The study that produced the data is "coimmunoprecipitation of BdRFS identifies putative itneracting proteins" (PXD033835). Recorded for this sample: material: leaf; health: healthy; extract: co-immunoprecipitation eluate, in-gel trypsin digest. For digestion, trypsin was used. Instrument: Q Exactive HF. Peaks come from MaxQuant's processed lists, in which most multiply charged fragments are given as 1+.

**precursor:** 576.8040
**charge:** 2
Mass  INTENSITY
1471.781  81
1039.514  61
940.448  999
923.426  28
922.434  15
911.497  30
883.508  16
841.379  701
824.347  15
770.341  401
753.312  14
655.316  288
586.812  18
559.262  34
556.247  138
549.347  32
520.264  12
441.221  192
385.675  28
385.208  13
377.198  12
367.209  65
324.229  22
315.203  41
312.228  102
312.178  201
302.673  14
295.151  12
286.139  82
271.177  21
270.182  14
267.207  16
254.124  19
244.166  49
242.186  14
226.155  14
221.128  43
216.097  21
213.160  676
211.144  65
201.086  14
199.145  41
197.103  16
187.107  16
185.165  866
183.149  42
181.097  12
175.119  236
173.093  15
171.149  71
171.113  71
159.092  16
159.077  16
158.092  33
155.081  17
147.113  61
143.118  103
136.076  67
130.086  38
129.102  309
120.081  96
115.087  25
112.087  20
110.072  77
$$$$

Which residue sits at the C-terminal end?
Arginine (R).

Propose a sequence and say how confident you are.
IVVADVDEHR - 99%

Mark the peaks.
110.07 immonium H, 112.09 immonium R-NH3, 143.12 int VA-CO, 158.09 y1-NH3, 171.11 int VA, 171.15 int VV-CO, 175.12 y1, 185.17 a2, 199.15 int VV, 213.16 b2, 270.18 int VVA, 286.14 int VAD, 295.15 y2-NH3, 312.18 y2, 312.23 b3, 385.21 int VVAD, 385.68 y6^2, 441.22 y3, 520.26 y9^2, 556.25 y4, 655.32 y5, 753.31 y6-NH3, 770.34 y6, 824.35 y7-NH3, 841.38 y7, 922.43 y8-H2O, 923.43 y8-NH3, 940.45 y8, 1039.51 y9

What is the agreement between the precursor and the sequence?
The error is 0.0 ppm relative to the theoretical m/z of 576.8040.

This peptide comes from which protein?
Enoyl reductase (ER) domain-containing protein (LOC100834423, I1I971), residues 205 to 214.

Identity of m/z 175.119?
m/z 175.119 is identified as y1, representing the last residue (R), charge 1+.